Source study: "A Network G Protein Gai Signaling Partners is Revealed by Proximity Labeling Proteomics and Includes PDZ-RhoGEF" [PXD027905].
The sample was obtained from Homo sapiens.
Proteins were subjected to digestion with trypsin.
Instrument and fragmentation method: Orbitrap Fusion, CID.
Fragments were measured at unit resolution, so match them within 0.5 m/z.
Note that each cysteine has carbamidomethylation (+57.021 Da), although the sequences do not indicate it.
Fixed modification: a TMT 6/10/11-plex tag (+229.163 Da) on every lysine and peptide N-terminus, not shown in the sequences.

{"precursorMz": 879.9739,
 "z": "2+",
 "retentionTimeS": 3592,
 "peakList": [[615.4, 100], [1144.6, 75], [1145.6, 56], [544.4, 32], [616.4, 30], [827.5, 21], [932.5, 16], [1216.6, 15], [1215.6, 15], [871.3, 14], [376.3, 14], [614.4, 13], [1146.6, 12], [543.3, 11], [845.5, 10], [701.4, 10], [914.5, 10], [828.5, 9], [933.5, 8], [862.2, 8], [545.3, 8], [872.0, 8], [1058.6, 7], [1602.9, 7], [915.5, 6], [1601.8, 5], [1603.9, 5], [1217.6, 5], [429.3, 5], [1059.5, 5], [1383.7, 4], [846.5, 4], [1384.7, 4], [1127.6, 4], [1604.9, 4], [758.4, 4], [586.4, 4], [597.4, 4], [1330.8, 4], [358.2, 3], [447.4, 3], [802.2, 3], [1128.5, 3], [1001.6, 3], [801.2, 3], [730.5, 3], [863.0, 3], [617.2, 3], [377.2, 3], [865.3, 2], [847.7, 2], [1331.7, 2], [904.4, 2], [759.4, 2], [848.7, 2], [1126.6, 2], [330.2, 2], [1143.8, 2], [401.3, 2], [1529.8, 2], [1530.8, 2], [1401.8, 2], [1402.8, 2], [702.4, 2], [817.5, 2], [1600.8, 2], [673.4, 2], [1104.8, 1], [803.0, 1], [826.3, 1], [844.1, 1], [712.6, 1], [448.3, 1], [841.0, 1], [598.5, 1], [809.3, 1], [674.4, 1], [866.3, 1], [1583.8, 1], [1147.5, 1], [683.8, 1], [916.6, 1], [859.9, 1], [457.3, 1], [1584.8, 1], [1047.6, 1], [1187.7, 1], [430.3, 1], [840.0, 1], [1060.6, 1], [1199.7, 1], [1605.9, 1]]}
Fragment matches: [(376.3, "y1+ +K"), (447.4, "y2+ +A"), (544.4, "y3+ +P"), (615.4, "y4+ +A"), (730.5, "y5+ +D"), (827.5, "y6+ +P"), (1058.6, "y9+ +GSS"), (1216.6, "y11+ +AS"), (1330.8, "y12+ +N"), (358.2, "b2+ +GA"), (543.3, "b4+ +AN"), (614.4, "b5+ +A"), (701.4, "b6+ +S"), (758.4, "b7+ +G"), (845.5, "b8+ +S"), (932.5, "b9+ +S"), (1144.6, "b11+ +PD"), (1215.6, "b12+ +A"), (586.4, "a5+"), (904.4, "a9+"), (914.5, "y7+ or b9-H2O+"), (377.2, "y1+ iso1"), (545.3, "y3+ iso1"), (616.4, "y4+ iso1"), (702.4, "b6+ iso1"), (759.4, "b7+ iso1"), (828.5, "y6+ iso1"), (846.5, "b8+ iso1"), (933.5, "b9+ iso1"), (1059.5, "y9+ iso1"), (1217.6, "y11+ iso1"), (1331.7, "y12+ iso1")]
Best match: GAANASGSSPDAPAK (confident, 99%)
Modifications: only the fixed ones | Chemical formula: C68[13C]8H125N19[15N]2O26 | Monoisotopic mass: 1757.9314 Da | Error: +1.1 ppm | Bonds covered: 13 of 14 | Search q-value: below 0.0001 | Source protein: Triple functional domain protein (TRIO, O75962) | Neutral mass: 1757.933 Da | Stretches of unproven order: G1-A2